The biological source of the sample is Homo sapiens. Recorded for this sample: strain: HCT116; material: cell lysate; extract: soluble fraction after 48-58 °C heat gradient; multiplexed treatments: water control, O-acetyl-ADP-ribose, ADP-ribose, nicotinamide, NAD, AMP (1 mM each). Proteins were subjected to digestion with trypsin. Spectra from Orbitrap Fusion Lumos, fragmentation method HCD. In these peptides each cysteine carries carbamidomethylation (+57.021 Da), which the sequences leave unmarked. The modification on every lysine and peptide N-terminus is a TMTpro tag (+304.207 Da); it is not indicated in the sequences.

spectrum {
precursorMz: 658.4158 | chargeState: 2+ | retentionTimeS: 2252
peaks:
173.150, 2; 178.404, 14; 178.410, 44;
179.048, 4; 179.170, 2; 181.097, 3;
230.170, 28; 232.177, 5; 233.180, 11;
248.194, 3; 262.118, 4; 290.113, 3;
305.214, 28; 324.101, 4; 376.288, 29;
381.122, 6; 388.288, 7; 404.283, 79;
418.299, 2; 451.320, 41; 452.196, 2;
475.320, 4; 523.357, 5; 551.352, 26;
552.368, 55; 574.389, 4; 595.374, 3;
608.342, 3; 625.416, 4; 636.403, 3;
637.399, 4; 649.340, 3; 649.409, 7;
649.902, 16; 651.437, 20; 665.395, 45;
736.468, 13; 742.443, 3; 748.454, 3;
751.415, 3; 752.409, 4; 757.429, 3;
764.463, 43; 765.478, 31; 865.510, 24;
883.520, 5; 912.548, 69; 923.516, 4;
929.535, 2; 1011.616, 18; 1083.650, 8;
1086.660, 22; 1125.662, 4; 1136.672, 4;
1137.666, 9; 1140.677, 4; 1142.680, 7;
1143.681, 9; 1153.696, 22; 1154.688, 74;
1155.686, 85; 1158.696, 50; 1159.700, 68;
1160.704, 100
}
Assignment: VAVFGSK 90%
Molecular formula: C49[13C]14H104N10[15N]4O15; Calculated monoisotopic mass: 1314.8157 Da; Precursor mass error: +1.0 ppm; Matched intensity: 25%; Bonds covered: 5 of 6; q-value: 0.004; Protein's organism: Homo sapiens; Termini: one end was not made by the enzyme
Annotation: [(404.283, "b1+"), (912.548, "y6+"), (451.320, "y1+"), (376.288, "a1+"), (305.214, "cleaved tag"), (865.510, "b6+"), (649.902, "p-NH3++"), (649.409, "p-H2O++"), (475.320, "b2+"), (574.389, "b3+"), (595.374, "y3+"), (742.443, "y4+")]